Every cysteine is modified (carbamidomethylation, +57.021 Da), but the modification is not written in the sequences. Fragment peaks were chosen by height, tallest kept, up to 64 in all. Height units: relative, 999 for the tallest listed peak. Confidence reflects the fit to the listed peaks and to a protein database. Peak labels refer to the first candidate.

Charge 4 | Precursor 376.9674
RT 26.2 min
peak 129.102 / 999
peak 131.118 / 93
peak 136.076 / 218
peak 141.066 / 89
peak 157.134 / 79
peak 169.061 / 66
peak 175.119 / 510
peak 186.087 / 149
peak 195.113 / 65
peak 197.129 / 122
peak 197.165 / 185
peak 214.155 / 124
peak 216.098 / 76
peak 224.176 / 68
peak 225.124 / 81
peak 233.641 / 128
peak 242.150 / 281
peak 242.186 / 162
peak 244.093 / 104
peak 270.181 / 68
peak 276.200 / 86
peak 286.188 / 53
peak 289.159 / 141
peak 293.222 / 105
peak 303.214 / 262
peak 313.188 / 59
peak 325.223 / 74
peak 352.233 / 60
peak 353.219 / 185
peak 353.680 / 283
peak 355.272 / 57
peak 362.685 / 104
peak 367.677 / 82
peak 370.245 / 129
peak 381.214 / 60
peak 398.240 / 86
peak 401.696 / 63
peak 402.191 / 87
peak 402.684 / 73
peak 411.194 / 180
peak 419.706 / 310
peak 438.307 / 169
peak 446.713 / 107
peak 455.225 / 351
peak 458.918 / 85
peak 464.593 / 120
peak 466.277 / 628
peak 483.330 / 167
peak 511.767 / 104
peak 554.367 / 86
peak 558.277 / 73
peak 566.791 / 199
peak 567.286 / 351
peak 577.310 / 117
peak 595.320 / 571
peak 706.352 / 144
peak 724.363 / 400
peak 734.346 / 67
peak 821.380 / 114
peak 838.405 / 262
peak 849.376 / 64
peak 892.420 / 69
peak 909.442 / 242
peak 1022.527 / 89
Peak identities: 175.119 [y1 +R]; 303.214 [y2 +K]; 466.277 [y3 +Y]; 233.641 [y3^2]; 595.320 [y4 +E]; 724.363 [y5 +E]; 362.685 [y5^2]; 838.405 [y6 +N]; 419.706 [y6^2]; 909.442 [y7 +A]; 455.225 [y7^2]; 1022.527 [y8 +L]; 511.767 [y8^2]; 464.593 [y11^3 +KIQ]; 242.186 [b2 +IK]; 355.272 [b3 +I]; 483.330 [b4 +Q]; 286.188 [y2-17]; 577.310 [y4-18]; 289.159 [y4-18^2]; 706.352 [y5-18]; 353.680 [y5-18^2]; 821.380 [y6-17]; 411.194 [y6-17^2]; 892.420 [y7-17]; 446.713 [y7-17^2]; 566.791 [y9-18^2]; 567.286 [y9-17^2]; 224.176 [b2-18]; 325.223 [b6-18^2]; 186.087 [int AN]; 214.155 [int IQ-28]; 216.098 [int NE-28]; 242.150 [int IQ]; 244.093 [int NE]; 313.188 [int QLA]; 370.245 [int KIQ]; 136.076 [Imm-Y]
Sequence: IKIQLANEEYKR - 0.99
Elemental formula: C67H113N19O20
Calculated mass: 1503.8409 Da
Error: -0.3 ppm
Explained intensity: 70%
Neutral mass: 1503.840 Da
Residues whose order the peaks leave open: none

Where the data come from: Conditions of this sample: run type: standard. Frag. method: HCD. The sample consists of synthetic peptides.